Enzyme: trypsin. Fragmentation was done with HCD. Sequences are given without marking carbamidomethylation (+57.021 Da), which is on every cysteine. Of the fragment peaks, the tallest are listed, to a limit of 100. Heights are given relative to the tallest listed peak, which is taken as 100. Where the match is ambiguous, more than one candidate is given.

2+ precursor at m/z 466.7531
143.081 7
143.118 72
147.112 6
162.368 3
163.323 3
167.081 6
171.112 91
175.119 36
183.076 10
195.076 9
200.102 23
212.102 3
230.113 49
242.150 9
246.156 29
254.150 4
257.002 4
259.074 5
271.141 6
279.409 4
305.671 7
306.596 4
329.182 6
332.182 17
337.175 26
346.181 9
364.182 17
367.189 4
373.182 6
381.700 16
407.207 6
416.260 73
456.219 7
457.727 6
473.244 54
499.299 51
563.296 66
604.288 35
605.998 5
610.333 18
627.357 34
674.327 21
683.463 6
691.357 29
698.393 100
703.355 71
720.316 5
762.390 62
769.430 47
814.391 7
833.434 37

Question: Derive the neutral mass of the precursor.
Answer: Mass (neutral) 931.492 Da, computed as (m/z − 1.00728) × 2.

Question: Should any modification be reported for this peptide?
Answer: Yes, the following: oxidation on M5.

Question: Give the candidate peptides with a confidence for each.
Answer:
- VAAQM[+15.9949]GLAR | very high

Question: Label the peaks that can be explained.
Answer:
143.081  int(AA)
143.118  a2
171.112  b2
175.119  y1
200.102  int(AQ)
242.150  b3
246.156  y2
271.141  int(AAQ)
346.181  y6++
373.182  y7-NH3++
381.700  y7++
416.260  y4
499.299  y5-CH4SO
563.296  y5
627.357  y6-CH4SO
674.327  y6-NH3
691.357  y6
698.393  y7-CH4SO
762.390  y7
769.430  y8-CH4SO
833.434  y8

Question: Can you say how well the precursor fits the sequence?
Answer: +0.8 ppm, based on a calculated m/z of 466.7527.